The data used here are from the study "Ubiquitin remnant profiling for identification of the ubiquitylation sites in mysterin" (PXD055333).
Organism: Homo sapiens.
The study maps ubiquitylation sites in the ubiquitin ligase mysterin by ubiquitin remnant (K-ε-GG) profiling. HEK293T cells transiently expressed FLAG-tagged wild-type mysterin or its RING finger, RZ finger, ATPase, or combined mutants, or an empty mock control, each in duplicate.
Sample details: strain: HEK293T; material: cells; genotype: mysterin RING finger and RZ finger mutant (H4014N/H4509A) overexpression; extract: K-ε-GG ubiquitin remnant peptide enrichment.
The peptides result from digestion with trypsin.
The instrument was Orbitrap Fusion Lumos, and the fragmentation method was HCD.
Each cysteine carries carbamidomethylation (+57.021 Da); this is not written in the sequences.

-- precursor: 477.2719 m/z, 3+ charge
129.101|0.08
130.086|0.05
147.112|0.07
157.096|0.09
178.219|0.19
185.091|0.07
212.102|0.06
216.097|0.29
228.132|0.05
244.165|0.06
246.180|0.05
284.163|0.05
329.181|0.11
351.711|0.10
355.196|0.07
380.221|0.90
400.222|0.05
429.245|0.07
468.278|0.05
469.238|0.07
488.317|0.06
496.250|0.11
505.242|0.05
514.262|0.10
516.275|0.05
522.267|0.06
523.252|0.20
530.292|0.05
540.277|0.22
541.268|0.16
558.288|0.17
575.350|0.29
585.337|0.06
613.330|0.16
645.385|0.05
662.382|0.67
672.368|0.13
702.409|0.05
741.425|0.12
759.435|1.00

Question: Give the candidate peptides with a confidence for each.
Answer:
1. TNLATGIPSSK(gg)VK: 99%

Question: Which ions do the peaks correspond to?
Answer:
147.112	y1
246.180	y2
488.317	y3
575.350	y4
662.382	y5
759.435	y6
380.221	y6^2+
216.097	b2
329.181	b3
400.222	b4
558.288	b6
129.101	y1-H2O
130.086	y1-NH3
741.425	y6-H2O
540.277	b6-H2O
530.292	a6
157.096	int. PS-CO
185.091	int. PS
228.132	int. NL
355.196	int. GIPS
429.245	int. SK(gg)V
514.262	int. PSSK(gg)
516.275	int. SSK(gg)V
613.330	int. PSSK(gg)V